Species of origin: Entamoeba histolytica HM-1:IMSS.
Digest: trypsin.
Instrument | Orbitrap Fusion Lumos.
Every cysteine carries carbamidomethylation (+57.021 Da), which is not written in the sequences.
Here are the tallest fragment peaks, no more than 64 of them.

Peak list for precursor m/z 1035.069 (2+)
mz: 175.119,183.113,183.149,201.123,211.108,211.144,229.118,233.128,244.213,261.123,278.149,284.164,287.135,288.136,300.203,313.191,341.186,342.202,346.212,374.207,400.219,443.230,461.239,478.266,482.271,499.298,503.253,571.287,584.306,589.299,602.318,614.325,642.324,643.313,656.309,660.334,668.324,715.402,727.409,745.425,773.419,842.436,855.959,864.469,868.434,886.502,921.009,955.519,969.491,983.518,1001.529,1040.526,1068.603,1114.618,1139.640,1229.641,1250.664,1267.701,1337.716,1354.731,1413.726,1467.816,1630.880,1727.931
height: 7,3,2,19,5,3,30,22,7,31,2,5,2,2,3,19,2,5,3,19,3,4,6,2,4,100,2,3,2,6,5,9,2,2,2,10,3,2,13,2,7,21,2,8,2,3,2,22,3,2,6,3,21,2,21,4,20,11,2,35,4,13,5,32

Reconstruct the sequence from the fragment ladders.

Since the precursor at m/z 1035.069 has charge 2+, its neutral mass is 2068.123 Da.

Stepping through the y ions from the C-terminus, beginning from water plus a proton (19.018):
y1 175.119: +156.101 = R
y(n) 499.298: +324.179 = unidentified residues
y(n) 614.325: +115.027 = D
y(n) 727.409: +113.084 = L/I
y(n) 842.436: +115.027 = D
y(n) 955.519: +113.083 = L/I
y(n) 1068.603: +113.084 = L/I
y(n) 1139.640: +71.037 = A
y(n) 1267.701: +128.061 = Q
y(n) 1354.731: +87.030 = S
y(n) 1467.816: +113.085 = L/I
y(n) 1630.880: +163.064 = Y
y(n) 1727.931: +97.051 = P
Step from the last y ion to MH+: 341.20 = unidentified residues

b series, read from the N-terminus, beginning at a proton (1.007):
b2 229.118: +228.111 = a gap that may be D + L/I, or E + V, or M + P (this step gives no order)
b3 342.202: +113.084 = L/I
b5 602.318: +260.116 = a gap that may be L/I + M(+15.99), or P + Y (this step gives no order)
b6 715.402: +113.084 = L/I
b(n) 1001.529: +286.127 = unidentified residues
b(n) 1114.618: +113.089 = L/I

Result: (228.111 Da)LPYLSQALLDLD(324.179 Da)R, incomplete where a mass is shown. Any L could be I.

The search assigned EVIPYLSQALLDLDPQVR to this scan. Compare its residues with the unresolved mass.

- EV: calculated 228.111, observed 228.111
- PQV: calculated 324.180, observed 324.179
Calculated mass 2068.120 Da; observed 2068.123 Da.

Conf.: 0.99
Fragment ions:
  499.298 y4
  1354.731 y12
  1727.931 y15
  261.123 internal PY
  229.118 b2
  955.519 y8
  233.128 internal PY-28
  1068.603 y9
  1139.640 y10
  842.436 y7
  1250.664 y11-17
  201.123 a2
  374.207 internal IPY
  727.409 y6
  1467.816 y13
  1267.701 y11
  660.334 internal PYLSQA
  614.325 y5
  864.469 y15^2
  175.119 y1
  461.239 internal PYLS
  1001.529 b9
  589.299 internal PYLSQ
  211.108 b2-18
  602.318 b5
  1630.880 y14
  342.202 b3
  482.271 y4-17
  400.219 internal LSQA
  211.144 internal IP
  1114.618 b10
  715.402 b6
  183.149 internal IP-28
  921.009 y16^2
  855.959 y15-17^2
  287.135 internal SQA
  584.306 b5-18
  1337.716 y12-17
  983.518 b9-18